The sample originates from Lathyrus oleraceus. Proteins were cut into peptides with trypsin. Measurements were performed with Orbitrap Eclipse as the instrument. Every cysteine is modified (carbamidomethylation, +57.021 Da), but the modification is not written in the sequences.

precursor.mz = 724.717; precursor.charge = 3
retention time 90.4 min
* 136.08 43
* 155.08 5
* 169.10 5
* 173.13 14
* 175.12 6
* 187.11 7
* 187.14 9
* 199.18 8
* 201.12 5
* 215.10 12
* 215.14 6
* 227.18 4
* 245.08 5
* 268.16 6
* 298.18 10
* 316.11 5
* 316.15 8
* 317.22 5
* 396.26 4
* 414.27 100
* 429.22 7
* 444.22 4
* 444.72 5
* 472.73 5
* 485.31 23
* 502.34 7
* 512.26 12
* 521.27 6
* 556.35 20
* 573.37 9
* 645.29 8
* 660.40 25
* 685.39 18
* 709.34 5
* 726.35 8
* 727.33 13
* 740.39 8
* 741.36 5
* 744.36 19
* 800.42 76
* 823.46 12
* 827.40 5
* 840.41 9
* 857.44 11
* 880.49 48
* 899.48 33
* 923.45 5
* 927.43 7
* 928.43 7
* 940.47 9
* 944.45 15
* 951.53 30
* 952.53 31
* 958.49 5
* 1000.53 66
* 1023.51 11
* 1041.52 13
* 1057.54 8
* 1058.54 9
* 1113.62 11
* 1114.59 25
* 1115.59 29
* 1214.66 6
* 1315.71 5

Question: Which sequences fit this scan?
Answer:
1. VDTNSNLLTTITVDEAAPGLK (99%)

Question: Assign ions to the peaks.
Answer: y4+ 414.27, y8+ 800.42, y10+ 1000.53, y9+ 899.48, y5+ 485.31, y6+ 556.35, b7+ 744.36, y7+ 685.39, int(TV-CO) 173.13, b7-NH3+ 727.33, b10-H2O+ 1041.52, b2+ 215.10, y11+ 1113.62, b8+ 857.44, int(LT-CO) 187.14, b8-NH3+ 840.41, b9-H2O+ 940.47, b3+ 316.15, a2+ 187.11, int(PGL) 268.16, int(LT) 215.14, y12+ 1214.66, int(DE) 245.08, int(DEA) 316.11, int(AP) 169.10, y13+ 1315.71, y3+ 317.22, int(TV) 201.12, int(PG) 155.08, y4-H2O+ 396.26
Looks chimeric with: ILQNDGVM(+15.99)GLYAGYSATLLR (3+, m/z 724.38): y1+ 175.12, b2+ 227.18, y4+ 502.34, y5+ 573.37, y6+ 660.40, y7+ 823.46, y8+ 880.49, b9+ 944.45, y9+ 951.53, b10+ 1057.54, y10+ 1114.59